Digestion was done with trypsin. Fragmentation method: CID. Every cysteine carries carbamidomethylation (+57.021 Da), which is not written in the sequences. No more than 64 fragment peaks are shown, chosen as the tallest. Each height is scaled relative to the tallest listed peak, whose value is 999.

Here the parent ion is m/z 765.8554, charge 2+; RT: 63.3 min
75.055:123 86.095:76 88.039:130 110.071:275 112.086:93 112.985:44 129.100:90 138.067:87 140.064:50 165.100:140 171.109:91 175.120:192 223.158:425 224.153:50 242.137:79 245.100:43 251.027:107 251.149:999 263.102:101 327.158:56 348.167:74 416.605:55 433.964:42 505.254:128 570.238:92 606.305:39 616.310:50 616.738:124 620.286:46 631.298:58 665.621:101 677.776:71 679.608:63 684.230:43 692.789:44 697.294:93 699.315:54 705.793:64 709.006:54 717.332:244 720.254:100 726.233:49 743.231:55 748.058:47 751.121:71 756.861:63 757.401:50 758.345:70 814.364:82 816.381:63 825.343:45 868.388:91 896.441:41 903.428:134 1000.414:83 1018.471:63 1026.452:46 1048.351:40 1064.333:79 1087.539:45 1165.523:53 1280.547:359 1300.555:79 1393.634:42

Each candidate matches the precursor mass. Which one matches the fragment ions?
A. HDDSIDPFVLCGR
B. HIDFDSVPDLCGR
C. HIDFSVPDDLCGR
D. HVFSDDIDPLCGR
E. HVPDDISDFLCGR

Answer: B
Per candidate, the matched b and y ions number 4 for A, 12 for B, 9 for C, 6 for D and 4 for E.

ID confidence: 99%
Assigned peaks:
y1	175.12
y4	505.25
y5	620.29
y6	717.33
y8	903.43
y9	1018.47
y10	1165.52
y11	1280.55
y12	1393.63
b2	251.15
b7	814.36
b9	1026.45
y6-H2O	699.32
b3-H2O	348.17
b6-H2O	697.29
a2	223.16
p-H2O++	756.86
internal-DF	263.10
imm(L/I)	86.10
imm(D)	88.04
imm(H)	110.07
imm(R-NH3)	112.09